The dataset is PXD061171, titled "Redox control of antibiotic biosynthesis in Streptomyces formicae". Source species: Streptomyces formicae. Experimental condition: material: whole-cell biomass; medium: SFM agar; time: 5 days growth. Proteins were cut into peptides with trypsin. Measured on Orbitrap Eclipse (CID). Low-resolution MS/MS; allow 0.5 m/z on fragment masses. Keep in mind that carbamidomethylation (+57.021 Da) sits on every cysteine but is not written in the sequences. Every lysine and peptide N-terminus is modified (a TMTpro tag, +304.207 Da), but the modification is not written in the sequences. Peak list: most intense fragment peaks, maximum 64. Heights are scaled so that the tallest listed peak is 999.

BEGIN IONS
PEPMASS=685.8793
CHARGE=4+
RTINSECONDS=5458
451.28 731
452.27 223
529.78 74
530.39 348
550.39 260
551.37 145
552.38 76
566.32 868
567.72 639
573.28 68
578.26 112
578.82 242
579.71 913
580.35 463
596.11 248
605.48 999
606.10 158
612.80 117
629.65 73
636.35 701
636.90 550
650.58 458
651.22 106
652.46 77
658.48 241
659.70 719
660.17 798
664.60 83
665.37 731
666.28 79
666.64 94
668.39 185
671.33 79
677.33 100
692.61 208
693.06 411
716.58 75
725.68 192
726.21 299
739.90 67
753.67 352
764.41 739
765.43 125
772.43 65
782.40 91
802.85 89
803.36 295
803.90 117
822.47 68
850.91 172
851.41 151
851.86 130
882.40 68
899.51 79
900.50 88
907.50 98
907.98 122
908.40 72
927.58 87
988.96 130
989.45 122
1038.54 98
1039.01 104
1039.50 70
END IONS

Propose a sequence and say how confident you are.
NPGYTFLTHIDHLYVVDK
Confidence: 0.99
Other contenders: none in contention

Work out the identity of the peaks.
- 451.28: y1
- 566.32: y2
- 665.37: y3
- 764.41: y4
- 927.58: y5
- 822.47: y11 2+
- 573.28: b3
- 668.39: b9 2+
- 782.40: b11 2+
- 850.91: b12 2+
- 567.72: b12 3+
- 907.50: b13 2+
- 605.48: b13 3+
- 988.96: b14 2+
- 1039.01: b15 2+
- 452.27: y1 isotope
- 666.28: y3 isotope
- 765.43: y4 isotope

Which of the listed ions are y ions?
y1, y2, y3, y4, y5 and y11.

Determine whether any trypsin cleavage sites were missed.
No site was missed.

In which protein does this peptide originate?
Nickel ABC transporter, periplasmic nickel-binding protein nikA2 (KY5_0784c, A0A291Q2H3), residues 483 to 500.